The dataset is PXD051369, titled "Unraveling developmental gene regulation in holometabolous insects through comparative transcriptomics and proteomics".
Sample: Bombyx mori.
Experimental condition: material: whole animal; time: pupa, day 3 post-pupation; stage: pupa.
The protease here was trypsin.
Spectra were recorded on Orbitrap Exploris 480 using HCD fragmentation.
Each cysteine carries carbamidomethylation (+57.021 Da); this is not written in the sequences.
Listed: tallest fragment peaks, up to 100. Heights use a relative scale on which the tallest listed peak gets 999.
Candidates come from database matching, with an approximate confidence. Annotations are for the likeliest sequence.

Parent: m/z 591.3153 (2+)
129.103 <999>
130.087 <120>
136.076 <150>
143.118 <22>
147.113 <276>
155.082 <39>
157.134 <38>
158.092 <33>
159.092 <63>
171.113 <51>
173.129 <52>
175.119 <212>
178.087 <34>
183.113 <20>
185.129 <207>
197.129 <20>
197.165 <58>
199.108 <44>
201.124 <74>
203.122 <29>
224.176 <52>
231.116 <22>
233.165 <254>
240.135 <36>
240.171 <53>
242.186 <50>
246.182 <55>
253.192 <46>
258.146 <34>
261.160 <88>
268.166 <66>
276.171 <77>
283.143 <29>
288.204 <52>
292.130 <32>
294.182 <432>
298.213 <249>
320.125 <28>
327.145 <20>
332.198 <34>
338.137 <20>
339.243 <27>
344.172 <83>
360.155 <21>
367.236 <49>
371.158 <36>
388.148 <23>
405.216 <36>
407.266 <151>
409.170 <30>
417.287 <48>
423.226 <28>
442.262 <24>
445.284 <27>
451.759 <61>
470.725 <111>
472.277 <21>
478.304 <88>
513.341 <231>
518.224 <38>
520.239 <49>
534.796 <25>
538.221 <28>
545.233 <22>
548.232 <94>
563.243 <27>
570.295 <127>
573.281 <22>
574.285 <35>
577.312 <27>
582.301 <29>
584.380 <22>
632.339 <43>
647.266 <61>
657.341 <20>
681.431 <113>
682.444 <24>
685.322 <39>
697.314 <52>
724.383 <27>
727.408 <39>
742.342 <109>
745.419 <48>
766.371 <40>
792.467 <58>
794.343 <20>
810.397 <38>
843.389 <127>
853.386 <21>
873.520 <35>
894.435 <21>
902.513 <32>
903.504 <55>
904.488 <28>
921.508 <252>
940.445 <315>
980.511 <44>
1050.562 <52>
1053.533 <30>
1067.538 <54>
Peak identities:
  147.113 y1 +K
  294.182 y2 +F
  423.226 y3 +E
  570.295 y4 +F
  685.322 y5 +N[Deamidated]
  742.342 y6 +G
  843.389 y7 +T
  940.445 y8 +P
  470.725 y8²⁺
  1053.533 y9 +L
  242.186 b2 +KL
  339.243 b3 +P
  129.103 y1-H2O
  130.087 y1-NH3
  276.171 y2-H2O
  405.216 y3-H2O
  224.176 b2-H2O
  320.125 int GN[Deamidated]F
  371.158 int PTGN[Deamidated]
  518.224 int PTGN[Deamidated]F
  647.266 int PTGN[Deamidated]FE
Interpretation: KLPTGN[Deamidated]FEFK, probability 99%
Formula: C56H84N12O16
Mass error: +2.7 ppm
Intensity explained: 40%
Cleavages seen: 9 of 9
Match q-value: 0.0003
Precursor neutral mass: 1180.616 Da
Order taken from the database: none